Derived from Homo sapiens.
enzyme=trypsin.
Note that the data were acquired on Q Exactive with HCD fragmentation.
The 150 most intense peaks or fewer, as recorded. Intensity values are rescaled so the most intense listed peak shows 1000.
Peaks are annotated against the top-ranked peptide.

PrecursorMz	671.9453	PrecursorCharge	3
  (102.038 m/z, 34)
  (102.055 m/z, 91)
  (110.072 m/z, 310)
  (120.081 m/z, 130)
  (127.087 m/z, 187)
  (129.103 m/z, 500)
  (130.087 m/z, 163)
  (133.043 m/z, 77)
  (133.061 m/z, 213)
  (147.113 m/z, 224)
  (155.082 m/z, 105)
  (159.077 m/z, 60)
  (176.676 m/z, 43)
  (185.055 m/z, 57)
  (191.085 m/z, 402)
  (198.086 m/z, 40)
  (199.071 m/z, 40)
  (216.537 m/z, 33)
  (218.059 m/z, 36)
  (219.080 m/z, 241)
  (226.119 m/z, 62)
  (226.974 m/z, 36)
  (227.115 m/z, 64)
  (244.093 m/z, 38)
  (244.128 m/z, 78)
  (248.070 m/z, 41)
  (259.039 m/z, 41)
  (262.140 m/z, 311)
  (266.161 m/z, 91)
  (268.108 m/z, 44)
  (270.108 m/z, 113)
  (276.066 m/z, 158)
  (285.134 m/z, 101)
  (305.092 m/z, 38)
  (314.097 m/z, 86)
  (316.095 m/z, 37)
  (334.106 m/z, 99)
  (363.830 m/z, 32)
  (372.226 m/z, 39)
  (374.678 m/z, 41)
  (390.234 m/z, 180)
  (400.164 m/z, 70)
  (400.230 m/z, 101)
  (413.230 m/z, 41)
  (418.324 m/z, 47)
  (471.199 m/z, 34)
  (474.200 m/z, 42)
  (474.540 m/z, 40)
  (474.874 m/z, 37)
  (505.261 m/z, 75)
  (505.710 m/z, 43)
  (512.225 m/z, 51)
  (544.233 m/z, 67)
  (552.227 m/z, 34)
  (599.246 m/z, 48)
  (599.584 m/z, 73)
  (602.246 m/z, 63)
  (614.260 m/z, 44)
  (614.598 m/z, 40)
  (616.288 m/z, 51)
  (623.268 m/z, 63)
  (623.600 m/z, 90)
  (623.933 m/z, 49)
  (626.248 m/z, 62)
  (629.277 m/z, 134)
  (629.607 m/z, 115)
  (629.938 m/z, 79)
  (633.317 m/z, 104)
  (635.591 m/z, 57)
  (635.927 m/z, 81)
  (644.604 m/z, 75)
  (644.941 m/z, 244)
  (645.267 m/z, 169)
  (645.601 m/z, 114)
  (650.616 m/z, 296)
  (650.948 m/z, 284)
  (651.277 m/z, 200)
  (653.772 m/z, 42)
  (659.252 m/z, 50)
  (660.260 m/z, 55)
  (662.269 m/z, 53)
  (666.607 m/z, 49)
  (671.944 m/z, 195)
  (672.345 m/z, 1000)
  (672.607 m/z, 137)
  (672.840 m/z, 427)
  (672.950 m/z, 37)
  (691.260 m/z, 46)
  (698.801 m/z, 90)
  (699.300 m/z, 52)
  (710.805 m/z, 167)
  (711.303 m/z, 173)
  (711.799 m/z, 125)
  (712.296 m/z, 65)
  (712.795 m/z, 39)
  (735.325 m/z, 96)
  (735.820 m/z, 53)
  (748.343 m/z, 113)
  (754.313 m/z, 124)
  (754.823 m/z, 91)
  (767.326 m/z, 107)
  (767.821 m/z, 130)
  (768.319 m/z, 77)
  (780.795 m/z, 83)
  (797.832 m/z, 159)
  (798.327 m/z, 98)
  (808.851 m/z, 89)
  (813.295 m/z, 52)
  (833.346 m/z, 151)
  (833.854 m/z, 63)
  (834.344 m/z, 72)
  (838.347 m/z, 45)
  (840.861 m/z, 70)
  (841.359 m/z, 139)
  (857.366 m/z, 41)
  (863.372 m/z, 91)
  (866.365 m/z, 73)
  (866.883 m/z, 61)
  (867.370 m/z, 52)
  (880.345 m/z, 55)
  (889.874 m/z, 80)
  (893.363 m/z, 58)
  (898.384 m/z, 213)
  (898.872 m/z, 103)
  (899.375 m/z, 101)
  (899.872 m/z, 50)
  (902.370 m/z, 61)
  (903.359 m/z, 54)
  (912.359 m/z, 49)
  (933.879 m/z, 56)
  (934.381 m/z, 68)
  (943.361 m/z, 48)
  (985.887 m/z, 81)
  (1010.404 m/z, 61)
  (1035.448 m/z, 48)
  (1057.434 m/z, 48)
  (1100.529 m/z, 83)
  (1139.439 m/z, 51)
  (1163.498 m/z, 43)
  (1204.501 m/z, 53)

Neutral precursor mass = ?
Evaluating 3 × (m/z − 1.00728) gives 2012.814 Da.

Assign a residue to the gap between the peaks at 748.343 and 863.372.
Measured gap 115.029 versus residue mass 115.027: a match to aspartate (D).

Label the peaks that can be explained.
147.113  y1
262.140  y2
390.234  y3
505.261  y4
633.317  y5
748.343  y6
374.678  y6++
863.372  y7
1010.404  y8
505.710  y8++
1139.439  y9
698.801  y11++
767.326  y12++
840.861  y13++
898.384  y14++
933.879  y15++
219.080  b2
334.106  b3
691.260  b11++
129.103  y1-H2O
130.087  y1-NH3
244.128  y2-H2O
372.226  y3-H2O
616.288  y5-NH3
1204.501  y10-CH4SO
626.248  y10-NH3++
735.325  y12-CH4SO++
889.874  y14-NH3++
155.082  b2-CH4SO
270.108  b3-CH4SO
316.095  b3-H2O
857.366  b7-H2O
191.085  a2
671.944  prec+++
400.164  internal DFH
413.230  internal FHK
471.199  internal ADFH
102.055  imm. E
110.072  imm. H
120.081  imm. F
699.300  y11++ 13C
735.820  y12-CH4SO++ 13C
767.821  y12++ 13C
768.319  y12++ 13C2
841.359  y13++ 13C
934.381  y15++ 13C

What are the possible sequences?
M(ox)ADFHKEEM(ox)DDQDKDK (almost certain)

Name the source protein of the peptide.
Thyroid hormone receptor-associated protein 3 (THRAP3, Q9Y2W1), residues 422 to 437.

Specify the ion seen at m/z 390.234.
Ion y3 is the peak at m/z 390.234: the last 3 residues (KDK), charge 1+.

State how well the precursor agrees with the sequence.
The theoretical value, m/z 671.9437, yields a relative error of +2.4 ppm.

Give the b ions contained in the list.
b2, b3 and b11.